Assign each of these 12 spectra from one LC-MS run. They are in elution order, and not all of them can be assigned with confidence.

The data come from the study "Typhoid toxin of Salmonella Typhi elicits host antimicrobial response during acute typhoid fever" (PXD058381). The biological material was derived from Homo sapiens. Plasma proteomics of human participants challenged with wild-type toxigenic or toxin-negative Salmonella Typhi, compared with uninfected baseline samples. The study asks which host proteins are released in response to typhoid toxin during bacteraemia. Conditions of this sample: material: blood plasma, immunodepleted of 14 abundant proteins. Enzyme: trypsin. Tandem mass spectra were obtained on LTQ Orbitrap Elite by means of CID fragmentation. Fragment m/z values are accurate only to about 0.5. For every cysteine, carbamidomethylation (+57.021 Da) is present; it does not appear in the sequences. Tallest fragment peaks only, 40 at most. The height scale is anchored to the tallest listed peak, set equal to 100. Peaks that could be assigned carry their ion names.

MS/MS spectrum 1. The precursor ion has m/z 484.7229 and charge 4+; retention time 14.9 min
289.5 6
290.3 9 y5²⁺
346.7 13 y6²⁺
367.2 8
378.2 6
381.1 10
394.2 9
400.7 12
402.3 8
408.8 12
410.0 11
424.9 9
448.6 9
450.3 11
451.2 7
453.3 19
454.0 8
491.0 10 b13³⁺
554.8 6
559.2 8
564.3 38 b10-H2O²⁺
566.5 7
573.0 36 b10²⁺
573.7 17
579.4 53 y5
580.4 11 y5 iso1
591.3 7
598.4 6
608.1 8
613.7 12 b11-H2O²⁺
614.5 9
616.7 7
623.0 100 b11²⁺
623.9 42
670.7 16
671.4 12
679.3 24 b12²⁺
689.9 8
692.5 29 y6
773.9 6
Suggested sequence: KCHTCQN(deam)GGTVILM(ox)DGK
Estimated probability: 70%
Not ruled out: KCHTCQ(deam)NGGTVILM(ox)DGK 10%; other 20%
The fragments leave the site open.

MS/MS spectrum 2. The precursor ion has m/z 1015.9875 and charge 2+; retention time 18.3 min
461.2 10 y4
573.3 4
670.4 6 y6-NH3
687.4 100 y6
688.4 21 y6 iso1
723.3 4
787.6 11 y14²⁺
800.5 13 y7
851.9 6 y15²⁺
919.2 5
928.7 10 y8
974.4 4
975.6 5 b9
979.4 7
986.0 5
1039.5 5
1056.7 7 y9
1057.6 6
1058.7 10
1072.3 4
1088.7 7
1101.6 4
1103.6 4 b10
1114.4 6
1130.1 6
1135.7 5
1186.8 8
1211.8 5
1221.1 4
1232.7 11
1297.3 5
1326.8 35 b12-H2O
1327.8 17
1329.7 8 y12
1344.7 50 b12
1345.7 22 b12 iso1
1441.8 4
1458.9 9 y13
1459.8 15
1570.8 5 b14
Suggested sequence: (fo)-KATEDEGSEQKIPEATNR
Estimated probability: 85%
Not ruled out: other 15%
Modified residues: formylation on the N-terminus; Matched intensity: 68%; Protein: Antithrombin-III (SERPINC1, P01008)

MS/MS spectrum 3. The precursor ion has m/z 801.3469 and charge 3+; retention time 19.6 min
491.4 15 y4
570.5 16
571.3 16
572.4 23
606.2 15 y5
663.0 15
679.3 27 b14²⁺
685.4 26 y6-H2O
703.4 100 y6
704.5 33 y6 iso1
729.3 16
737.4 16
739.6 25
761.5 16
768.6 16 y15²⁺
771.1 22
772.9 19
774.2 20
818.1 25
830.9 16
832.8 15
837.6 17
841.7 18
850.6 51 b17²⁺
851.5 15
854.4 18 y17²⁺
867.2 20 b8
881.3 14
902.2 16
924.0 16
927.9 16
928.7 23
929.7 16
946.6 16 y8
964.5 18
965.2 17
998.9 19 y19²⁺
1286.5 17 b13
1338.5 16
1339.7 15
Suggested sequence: GM(ox)DSCKGDSGGAFAVQDPN(deam)DKTK
Estimated probability: 90%
Modified residues: oxidation on M2 and deamidation on N19; Matched intensity: 44%; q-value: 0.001; Protein: Complement C1s subcomponent (C1S, P09871)

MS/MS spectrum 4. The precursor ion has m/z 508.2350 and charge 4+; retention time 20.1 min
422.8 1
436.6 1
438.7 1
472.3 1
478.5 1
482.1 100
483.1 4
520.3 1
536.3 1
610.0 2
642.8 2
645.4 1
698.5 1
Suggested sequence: no peptide assigned

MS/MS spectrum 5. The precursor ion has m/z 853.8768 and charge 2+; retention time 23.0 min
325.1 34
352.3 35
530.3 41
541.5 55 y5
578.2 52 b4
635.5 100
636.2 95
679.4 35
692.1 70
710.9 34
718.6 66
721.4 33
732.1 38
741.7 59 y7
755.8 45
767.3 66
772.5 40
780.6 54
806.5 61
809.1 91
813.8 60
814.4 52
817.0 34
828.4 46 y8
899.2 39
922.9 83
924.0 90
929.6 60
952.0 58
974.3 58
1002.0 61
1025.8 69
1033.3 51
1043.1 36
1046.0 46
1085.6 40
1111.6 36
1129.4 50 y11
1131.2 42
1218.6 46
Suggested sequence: QCCEETASSISLHGK
Estimated probability: 65%
Not ruled out: other 35%

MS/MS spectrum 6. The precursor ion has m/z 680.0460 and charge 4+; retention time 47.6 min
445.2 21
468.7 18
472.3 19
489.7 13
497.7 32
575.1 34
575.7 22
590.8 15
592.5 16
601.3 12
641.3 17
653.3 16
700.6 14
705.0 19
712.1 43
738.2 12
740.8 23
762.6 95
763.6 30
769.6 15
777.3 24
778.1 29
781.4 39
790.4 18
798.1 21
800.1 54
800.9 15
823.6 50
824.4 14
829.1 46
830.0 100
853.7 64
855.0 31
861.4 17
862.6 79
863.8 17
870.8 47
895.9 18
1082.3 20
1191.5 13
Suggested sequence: not identified

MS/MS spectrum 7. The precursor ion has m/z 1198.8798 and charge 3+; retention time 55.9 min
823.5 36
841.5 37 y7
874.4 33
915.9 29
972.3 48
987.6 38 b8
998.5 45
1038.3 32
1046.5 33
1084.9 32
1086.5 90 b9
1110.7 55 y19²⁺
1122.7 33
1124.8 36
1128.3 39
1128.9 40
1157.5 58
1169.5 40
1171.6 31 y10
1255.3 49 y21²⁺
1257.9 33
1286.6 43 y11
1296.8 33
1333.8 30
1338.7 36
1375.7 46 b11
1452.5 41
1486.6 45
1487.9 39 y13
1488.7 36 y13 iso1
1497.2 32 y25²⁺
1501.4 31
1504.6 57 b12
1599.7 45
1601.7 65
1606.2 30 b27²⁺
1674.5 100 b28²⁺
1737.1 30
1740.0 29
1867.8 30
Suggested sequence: VLNCDKQEVCEEFSQQLNSN(deam)GCITQQVHTK
Estimated probability: 50%
Not ruled out: VLNCDKQEVCEEFSQ(deam)QLNSNGCITQQVHTK 20%; VLNCDKQEVCEEFSQQ(deam)LNSNGCITQQVHTK 10%; other 20%
The fragments leave the site open.
Protein: Pregnancy zone protein (PZP, P20742)

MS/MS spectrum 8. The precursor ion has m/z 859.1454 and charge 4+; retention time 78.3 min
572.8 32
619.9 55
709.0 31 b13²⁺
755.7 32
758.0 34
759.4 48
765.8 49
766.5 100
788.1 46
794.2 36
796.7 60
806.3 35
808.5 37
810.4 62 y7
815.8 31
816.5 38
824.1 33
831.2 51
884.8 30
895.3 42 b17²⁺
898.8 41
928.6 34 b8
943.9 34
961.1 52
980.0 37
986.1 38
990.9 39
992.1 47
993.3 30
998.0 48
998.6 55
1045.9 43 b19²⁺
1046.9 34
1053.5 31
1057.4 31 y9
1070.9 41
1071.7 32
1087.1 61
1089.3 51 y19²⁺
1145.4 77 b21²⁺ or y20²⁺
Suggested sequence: SLLQPNKFGGTICSGDIWDQASCSSSTTCVR selected as M+1
Estimated probability: 75%
Not ruled out: other 25%

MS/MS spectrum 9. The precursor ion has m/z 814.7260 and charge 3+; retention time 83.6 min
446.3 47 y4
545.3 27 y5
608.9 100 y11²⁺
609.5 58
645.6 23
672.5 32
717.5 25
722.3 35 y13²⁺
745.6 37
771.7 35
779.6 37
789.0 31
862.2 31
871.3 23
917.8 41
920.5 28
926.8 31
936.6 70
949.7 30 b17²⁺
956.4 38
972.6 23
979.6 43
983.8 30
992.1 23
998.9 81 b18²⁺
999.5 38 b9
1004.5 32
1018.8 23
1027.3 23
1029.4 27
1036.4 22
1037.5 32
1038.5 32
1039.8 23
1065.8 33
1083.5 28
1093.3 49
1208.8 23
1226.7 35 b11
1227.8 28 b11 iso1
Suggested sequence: FSDASYQSINIPVTQN(deam)MVPSSR
Estimated probability: 35%
Not ruled out: FSDASYQSINIPVTQ(deam)NMVPSSR 20%; other 45%
The fragments leave the site open.

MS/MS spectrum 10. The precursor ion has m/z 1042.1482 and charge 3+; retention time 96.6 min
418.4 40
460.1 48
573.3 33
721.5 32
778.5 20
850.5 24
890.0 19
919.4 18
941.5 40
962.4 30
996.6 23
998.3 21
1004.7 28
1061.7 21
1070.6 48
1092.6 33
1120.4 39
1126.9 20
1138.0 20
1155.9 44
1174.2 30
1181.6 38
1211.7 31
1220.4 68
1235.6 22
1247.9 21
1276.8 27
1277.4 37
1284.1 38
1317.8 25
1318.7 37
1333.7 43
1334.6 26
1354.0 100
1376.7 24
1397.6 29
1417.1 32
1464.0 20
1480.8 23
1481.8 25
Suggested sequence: no confident match

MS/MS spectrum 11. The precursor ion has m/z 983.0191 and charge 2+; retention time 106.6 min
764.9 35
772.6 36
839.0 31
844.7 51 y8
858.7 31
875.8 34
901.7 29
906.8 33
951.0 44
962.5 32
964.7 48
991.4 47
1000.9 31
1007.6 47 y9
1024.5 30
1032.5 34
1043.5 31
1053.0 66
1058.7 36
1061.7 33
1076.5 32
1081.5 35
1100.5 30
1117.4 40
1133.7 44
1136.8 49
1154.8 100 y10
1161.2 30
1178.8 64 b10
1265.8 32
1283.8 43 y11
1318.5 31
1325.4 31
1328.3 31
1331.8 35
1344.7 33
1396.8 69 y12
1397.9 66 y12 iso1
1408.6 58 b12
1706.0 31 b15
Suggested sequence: (fo)-KNQGILEFYGDDIALLK
Estimated probability: 60%
Not ruled out: K(fo)NQGILEFYGDDIALLK 5%; other 35%
The fragments leave the site open.

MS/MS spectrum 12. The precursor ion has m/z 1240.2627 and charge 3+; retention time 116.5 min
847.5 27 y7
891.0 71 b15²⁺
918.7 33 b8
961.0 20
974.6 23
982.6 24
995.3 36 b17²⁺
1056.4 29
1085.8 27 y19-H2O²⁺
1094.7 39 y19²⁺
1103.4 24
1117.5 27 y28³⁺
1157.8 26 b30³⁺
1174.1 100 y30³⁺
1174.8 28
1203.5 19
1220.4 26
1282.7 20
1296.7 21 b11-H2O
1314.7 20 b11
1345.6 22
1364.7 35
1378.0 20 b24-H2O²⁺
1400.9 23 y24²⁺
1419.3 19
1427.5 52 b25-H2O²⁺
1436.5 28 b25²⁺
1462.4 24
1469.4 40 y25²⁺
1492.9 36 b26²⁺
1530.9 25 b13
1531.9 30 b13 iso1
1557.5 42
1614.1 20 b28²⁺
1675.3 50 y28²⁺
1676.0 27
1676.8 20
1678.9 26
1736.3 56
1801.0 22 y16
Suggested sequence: TPGIWLLHCHVTDHIHAGMETTYTVLQNEDTK selected as M+1
Estimated probability: 85%
Not ruled out: other 15%
Modified residues: only the fixed ones; Matched intensity: 61%; Protein: Ceruloplasmin (CP, P00450)